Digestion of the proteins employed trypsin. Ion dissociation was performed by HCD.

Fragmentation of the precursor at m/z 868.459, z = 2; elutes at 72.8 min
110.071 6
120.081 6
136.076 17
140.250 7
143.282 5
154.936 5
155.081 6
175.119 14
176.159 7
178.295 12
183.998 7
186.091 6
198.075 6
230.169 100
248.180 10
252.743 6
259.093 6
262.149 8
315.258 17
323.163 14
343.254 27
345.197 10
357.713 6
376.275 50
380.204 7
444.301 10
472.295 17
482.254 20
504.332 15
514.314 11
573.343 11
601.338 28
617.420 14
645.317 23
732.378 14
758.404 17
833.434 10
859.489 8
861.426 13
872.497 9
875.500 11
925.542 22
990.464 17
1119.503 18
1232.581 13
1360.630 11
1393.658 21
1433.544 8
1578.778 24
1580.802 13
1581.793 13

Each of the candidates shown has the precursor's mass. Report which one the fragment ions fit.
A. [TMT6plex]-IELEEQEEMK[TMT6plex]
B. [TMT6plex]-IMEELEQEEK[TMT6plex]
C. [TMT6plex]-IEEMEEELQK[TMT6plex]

The answer is C. Matching b and y ions: 5 for A, 5 for B and 13 for C.

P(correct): 0.99
Ions assigned:
| m/z | ion |
|---|---|
| 376.275 | y1 |
| 504.332 | y2 |
| 617.420 | y3 |
| 875.500 | y5 |
| 1393.658 | y9 |
| 343.254 | b1 |
| 472.295 | b2 |
| 601.338 | b3 |
| 732.378 | b4 |
| 861.426 | b5 |
| 990.464 | b6 |
| 1119.503 | b7 |
| 1232.581 | b8 |
| 315.258 | a1 |
| 444.301 | a2 |
| 573.343 | a3 |
| 259.093 | int. EE |
| 230.169 | intact tag |